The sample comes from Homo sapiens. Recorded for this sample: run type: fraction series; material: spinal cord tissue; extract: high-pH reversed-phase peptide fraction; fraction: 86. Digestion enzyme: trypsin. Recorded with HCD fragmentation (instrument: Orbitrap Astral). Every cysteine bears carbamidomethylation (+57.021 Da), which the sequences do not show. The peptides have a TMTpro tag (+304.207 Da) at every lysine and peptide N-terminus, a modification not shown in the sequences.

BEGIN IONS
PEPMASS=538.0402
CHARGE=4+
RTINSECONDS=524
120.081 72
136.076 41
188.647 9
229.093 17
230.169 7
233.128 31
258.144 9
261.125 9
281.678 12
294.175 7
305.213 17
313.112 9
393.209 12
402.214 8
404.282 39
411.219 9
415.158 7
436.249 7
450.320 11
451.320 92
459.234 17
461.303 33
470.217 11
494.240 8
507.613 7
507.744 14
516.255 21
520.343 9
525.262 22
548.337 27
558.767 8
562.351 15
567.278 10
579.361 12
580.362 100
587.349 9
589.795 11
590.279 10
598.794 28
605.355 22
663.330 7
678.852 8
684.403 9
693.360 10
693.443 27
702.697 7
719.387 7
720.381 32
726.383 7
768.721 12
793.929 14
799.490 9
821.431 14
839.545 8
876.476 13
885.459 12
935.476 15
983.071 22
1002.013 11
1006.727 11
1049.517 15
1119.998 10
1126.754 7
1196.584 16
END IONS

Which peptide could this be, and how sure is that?
VGSGDTNNFPYLEK
Chance of being right: 99%

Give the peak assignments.
120.081 imm F, 136.076 imm Y, 229.093 NN internal, 233.128 PY-CO internal, 261.125 PY internal, 281.678 y2-H2O++, 305.213 whole tag, 404.282 b1, 451.320 y1, 461.303 b2, 520.343 a3, 548.337 b3, 562.351 y2-H2O, 580.362 y2, 587.349 b4-H2O, 605.355 b4, 693.443 y3, 720.381 b5, 821.431 b6, 935.476 b7, 1049.517 b8, 1196.584 b9

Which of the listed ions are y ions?
y1, y2 and y3.

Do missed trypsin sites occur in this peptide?
Missed sites: 0.

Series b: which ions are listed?
b1, b2, b3, b4, b5, b6, b7, b8 and b9.

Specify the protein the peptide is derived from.
N-acetylneuraminate-9-phosphate synthase (NANS, Q9NR45), residues 132 to 145.